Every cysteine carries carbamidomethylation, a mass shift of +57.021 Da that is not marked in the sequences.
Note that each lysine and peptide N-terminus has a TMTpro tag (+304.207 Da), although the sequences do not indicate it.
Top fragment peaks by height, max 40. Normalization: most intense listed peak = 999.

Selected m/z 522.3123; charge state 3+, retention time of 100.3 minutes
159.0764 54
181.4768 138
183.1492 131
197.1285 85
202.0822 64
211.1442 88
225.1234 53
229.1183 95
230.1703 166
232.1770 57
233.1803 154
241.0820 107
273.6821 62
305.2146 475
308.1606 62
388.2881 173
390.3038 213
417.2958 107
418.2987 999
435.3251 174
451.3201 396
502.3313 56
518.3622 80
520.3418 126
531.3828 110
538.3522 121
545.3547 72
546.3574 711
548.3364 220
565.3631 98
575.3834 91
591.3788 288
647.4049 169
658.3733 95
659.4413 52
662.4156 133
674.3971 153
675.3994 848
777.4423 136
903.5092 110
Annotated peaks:
ion	m/z
y1+ +K	451.3201
y2+ +S(-h2o)	520.3418
y3+ +A	591.3788
y4+ +A	662.4156
y5+ +D	777.4423
b1+ +L	418.2987
b2+ +Q	546.3574
b3+ +E	675.3994
b5+ +LD	903.5092
y2-H2O+	502.3313
b3-NH3+	658.3733
a1+	390.3038
a2+	518.3622
a3+	647.4049
int(LD)	229.1183
intact tag	305.2146
Potential peptides:
#1 LQELDAAS(-h2o)K [90%]
Chemical formula: C57[13C]14H119N13[15N]4O21; Precursor mass error: +2.1 ppm; Intensity explained: 66%; Bond coverage: 8 of 8; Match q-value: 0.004; Observed mass: 1563.915 Da; Order not fixed by the main ion series: none

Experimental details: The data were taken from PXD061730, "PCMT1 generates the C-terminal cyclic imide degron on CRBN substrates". The study's record names Homo sapiens and Mus musculus. Digestion was done with trypsin. MS instrument: Orbitrap Eclipse | fragmentation: HCD.